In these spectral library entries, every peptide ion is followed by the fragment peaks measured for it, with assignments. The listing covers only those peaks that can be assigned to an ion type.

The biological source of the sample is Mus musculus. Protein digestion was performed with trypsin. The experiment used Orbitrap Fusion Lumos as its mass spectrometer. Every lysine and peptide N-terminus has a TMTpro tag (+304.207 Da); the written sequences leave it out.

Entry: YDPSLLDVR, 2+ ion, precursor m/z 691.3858
158.092(3) <y1-NH3+>
175.119(16) <y1+>
257.161(5) <y2-NH3+>
274.187(100) <y2+>
298.176(2) <PSL internal>
305.214(5) <cleaved tag>
342.202(1) <LLD internal>
372.187(2) <y3-NH3+>
389.214(2) <y3+>
411.260(1) <PSLL internal>
440.283(4) <a1+>
468.277(7) <b1+>
502.298(1) <y4+>
526.287(4) <PSLLD internal>
583.304(42) <b2+>
749.377(3) <b4-H2O+>
767.388(6) <b4+>
781.455(4) <y7-H2O+>
799.466(88) <y7+>
852.476(2) <a5+>
880.471(6) <b5+>
914.492(2) <y8+>
993.555(2) <b6+>
1108.581(15) <b7+>
Match probability: 99%

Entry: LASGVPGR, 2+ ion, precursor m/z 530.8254
112.087(7) <R-NH3 immonium>
158.092(14) <y1-NH3+>
175.119(68) <y1+>
215.114(9) <y2-NH3+>
305.214(29) <cleaved tag>
312.166(100) <y3-NH3+>
329.193(60) <y3+>
390.304(17) <a1+>
418.298(50) <b1+>
428.260(7) <y4+>
485.283(12) <y5+>
489.335(18) <b2+>
572.316(29) <y6+>
615.378(8) <b4-H2O+>
633.388(76) <b4+>
643.351(47) <y7+>
704.462(35) <a5+>
732.457(79) <b5+>
Match probability: 99%

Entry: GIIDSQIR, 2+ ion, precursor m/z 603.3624
112.087(2) <R-NH3 immonium>
158.092(6) <y1-NH3+>
175.119(29) <y1+>
216.098(5) <SQ internal>
229.118(3) <ID internal>
271.176(7) <y2-NH3+>
288.202(4) <y2+>
305.214(10) <cleaved tag>
329.181(2) <SQI internal>
331.125(2) <DSQ internal>
362.235(7) <b1+>
416.261(3) <y3+>
444.208(2) <IDSQ internal>
447.325(4) <a2+>
475.320(19) <b2+>
485.282(3) <y4-H2O+>
503.293(100) <y4+>
560.409(2) <a3+>
588.403(11) <b3+>
601.293(3) <y5-NH3+>
618.320(5) <y5+>
703.430(38) <b4+>
731.404(4) <y6+>
772.451(2) <b5-H2O+>
790.462(6) <b5+>
844.485(2) <y7+>
890.524(2) <a6+>
900.509(4) <b6-H2O+>
918.519(14) <b6+>
Match probability: 99%

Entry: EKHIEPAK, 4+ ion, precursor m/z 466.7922
110.071(31) <H immonium>
111.073(2) <H immonium iso1>
141.102(5) <PA-CO internal>
169.097(3) <PA internal>
305.214(21) <cleaved tag>
372.905(2) <b4+++>
434.255(8) <b1+>
448.270(3) <b6+++>
451.319(42) <y1+>
522.356(35) <y2+>
619.408(64) <y3+>
730.440(6) <y4-H2O+>
748.451(5) <y4+>
838.563(13) <a2+>
866.557(77) <b2+>
932.569(9) <precursor++>
975.621(48) <a3+>
1003.616(100) <b3+>
1088.705(7) <a4+>
1116.700(6) <b4+>
1245.741(11) <b5+>
Match probability: 99%

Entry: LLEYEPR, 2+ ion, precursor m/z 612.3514
112.087(2) <R-NH3 immonium>
136.075(5) <Y immonium>
157.108(1) <y1-H2O+>
158.092(4) <y1-NH3+>
175.119(15) <y1+>
243.134(1) <LE internal>
254.161(3) <y2-H2O+>
255.145(21) <y2-NH3+>
272.172(100) <y2+>
293.113(2) <EY internal>
305.214(7) <cleaved tag>
390.304(6) <a1+>
401.214(1) <y3+>
418.298(18) <b1+>
531.382(11) <b2+>
564.277(16) <y4+>
632.430(3) <a3+>
660.425(27) <b3+>
693.319(2) <y5+>
795.493(5) <a4+>
806.404(6) <y6+>
823.488(14) <b4+>
924.535(5) <a5+>
952.530(24) <b5+>
Match probability: 99%